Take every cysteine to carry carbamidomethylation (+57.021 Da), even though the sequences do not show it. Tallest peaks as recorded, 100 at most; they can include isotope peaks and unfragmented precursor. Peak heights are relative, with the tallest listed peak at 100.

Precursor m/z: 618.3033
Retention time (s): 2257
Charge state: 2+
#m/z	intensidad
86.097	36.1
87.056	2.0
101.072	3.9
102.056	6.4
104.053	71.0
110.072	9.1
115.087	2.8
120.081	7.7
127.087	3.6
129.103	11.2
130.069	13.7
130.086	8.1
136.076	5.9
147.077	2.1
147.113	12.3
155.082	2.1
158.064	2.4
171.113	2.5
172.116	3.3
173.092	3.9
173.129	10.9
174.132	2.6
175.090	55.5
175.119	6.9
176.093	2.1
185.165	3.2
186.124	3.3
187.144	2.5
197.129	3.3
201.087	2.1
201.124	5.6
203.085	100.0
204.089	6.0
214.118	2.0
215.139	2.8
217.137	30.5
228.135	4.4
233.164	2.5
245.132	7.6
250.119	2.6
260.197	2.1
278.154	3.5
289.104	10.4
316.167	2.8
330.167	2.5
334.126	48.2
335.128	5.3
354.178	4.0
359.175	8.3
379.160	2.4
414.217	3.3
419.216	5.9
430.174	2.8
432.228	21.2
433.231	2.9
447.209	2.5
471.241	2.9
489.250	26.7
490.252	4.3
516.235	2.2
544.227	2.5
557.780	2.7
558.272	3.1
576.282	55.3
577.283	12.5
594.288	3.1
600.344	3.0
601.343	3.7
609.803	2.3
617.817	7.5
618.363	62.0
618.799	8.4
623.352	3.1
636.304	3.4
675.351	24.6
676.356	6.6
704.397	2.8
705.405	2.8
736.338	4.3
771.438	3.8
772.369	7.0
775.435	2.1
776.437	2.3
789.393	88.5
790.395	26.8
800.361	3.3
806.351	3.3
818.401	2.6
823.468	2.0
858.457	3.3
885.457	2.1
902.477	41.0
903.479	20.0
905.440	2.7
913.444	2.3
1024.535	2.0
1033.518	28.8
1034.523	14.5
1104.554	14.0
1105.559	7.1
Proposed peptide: MAMINVSGPGMK
Estimated probability: 0.99
Not ruled out: none in contention
Elemental formula: C51H90N14O15S3 | Theoretical neutral mass: 1234.5872 Da | Error: +3.9 ppm | Cleavages seen: 10 of 11 | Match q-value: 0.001 | Stretches of unproven order: P9-G10
Assignments: 147.113 (y1), 278.154 (y2), 432.228 (y4), 489.250 (y5), 576.282 (y6), 675.351 (y7), 789.393 (y8), 902.477 (y9), 1033.518 (y10), 1104.554 (y11), 203.085 (b2), 334.126 (b3), 447.209 (b4), 129.103 (y1-H2O), 130.086 (y1-NH3), 414.217 (y4-H2O), 558.272 (y6-H2O), 772.369 (y8-NH3), 885.457 (y9-NH3), 544.227 (b5-NH3), 175.090 (a2), 419.216 (a4), 127.087 (int GP-CO), 155.082 (int GP), 186.124 (int NV-CO), 214.118 (int NV), 217.137 (int MI-CO), 228.135 (int IN), 245.132 (int MI), 316.167 (int AMI), 359.175 (int MIN), 86.097 (imm(L/I)), 87.056 (imm(N)), 104.053 (imm(M)), 176.093 (a2 iso1), 204.089 (b2 iso1), 335.128 (b3 iso1), 433.231 (y4 iso1), 490.252 (y5 iso1), 577.283 (y6 iso1), 676.356 (y7 iso1), 790.395 (y8 iso1), 903.479 (y9 iso1), 1034.523 (y10 iso1), 1105.559 (y11 iso1)

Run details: The biological material was derived from Photorhabdus laumondii. For digestion, trypsin was used. Acquired on Q Exactive.